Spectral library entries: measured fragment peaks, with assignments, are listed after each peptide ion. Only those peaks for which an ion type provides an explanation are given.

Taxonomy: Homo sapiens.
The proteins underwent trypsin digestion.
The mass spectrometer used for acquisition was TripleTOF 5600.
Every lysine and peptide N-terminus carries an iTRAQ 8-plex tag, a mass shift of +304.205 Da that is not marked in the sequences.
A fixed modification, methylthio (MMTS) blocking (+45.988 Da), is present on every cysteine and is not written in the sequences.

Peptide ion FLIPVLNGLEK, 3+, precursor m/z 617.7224
• m/z=169.134 | relInt=0.21 | label=int PV-CO
• m/z=172.070 | relInt=0.10 | label=int NG
• m/z=197.128 | relInt=0.18 | label=int PV
• m/z=285.156 | relInt=0.10 | label=int LNG
• m/z=305.210 | relInt=0.18 | label=whole tag
• m/z=451.313 | relInt=0.21 | label=y1
• m/z=452.285 | relInt=0.41 | label=b1
• m/z=562.352 | relInt=0.10 | label=y2-H2O
• m/z=565.365 | relInt=1.00 | label=b2
• m/z=580.352 | relInt=0.61 | label=y2
• m/z=650.437 | relInt=0.09 | label=a3
• m/z=678.453 | relInt=0.99 | label=b3
• m/z=750.450 | relInt=0.06 | label=y4
• m/z=847.498 | relInt=0.03 | label=y5-NH3
• m/z=864.502 | relInt=0.09 | label=y5
• m/z=874.573 | relInt=0.29 | label=b5
• m/z=960.564 | relInt=0.05 | label=y6-NH3
• m/z=987.647 | relInt=0.05 | label=b6
• m/z=1158.694 | relInt=0.06 | label=b8
• m/z=1173.702 | relInt=0.06 | label=y8
Confidence: confident